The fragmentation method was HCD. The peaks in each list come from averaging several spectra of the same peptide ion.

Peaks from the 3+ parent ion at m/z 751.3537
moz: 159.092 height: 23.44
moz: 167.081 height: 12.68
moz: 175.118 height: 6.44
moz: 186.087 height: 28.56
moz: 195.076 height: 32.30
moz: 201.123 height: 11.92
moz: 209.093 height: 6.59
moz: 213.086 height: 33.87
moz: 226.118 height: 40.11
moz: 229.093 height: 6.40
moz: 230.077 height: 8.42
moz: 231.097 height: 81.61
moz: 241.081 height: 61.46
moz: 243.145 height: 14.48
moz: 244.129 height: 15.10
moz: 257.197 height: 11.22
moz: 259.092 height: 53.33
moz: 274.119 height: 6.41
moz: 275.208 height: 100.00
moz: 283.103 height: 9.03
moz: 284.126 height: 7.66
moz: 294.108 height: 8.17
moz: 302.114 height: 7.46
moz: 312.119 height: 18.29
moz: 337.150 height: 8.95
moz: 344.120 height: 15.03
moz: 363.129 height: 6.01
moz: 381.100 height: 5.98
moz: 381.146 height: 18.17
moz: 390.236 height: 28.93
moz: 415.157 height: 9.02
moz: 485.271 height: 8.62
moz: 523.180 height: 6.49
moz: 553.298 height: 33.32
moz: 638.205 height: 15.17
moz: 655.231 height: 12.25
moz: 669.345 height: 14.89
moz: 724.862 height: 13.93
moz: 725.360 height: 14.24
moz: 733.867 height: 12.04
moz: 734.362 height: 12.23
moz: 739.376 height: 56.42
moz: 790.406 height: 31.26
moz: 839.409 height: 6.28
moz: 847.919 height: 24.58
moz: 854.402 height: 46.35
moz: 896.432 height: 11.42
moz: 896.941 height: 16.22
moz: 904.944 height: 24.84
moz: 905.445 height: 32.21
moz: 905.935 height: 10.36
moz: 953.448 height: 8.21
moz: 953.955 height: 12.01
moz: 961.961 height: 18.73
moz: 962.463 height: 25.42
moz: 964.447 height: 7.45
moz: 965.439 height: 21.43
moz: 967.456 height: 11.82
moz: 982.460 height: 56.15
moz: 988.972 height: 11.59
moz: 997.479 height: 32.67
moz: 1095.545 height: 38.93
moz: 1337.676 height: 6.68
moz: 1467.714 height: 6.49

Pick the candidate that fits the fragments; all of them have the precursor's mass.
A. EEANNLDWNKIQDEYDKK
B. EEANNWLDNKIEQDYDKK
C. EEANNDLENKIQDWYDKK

EEANNDLENKIQDWYDKK (C).

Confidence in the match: near certain
Fragment assignments: 275.208 -> y2 | 390.236 -> y3 | 553.298 -> y4 | 739.376 -> y5 | 854.402 -> y6 | 982.460 -> y7 | 1095.545 -> y8 | 1337.676 -> y10 | 669.345 -> y10++ | 733.867 -> y11++ | 790.406 -> y12++ | 847.919 -> y13++ | 904.944 -> y14++ | 961.961 -> y15++ | 997.479 -> y16++ | 259.092 -> b2 | 257.197 -> y2-H2O | 964.447 -> y7-H2O | 965.439 -> y7-NH3 | 724.862 -> y11-H2O++ | 725.360 -> y11-NH3++ | 839.409 -> y13-NH3++ | 896.432 -> y14-NH3++ | 953.448 -> y15-NH3++ | 988.972 -> y16-NH3++ | 241.081 -> b2-H2O | 312.119 -> b3-H2O | 655.231 -> b6-H2O | 231.097 -> a2 | 186.087 -> int. AN | 229.093 -> int. NN | 230.077 -> int. ND | 243.145 -> int. NK | 244.129 -> int. DK | 274.119 -> int. DW-CO | 302.114 -> int. DW | 344.120 -> int. NND | 415.157 -> int. ANND | 485.271 -> int. LENK | 159.092 -> imm(W) | 734.362 -> y11++ 13C | 896.941 -> y14-NH3++ 13C | 905.445 -> y14++ 13C | 905.935 -> y14++ 13C2 | 953.955 -> y15-NH3++ 13C | 962.463 -> y15++ 13C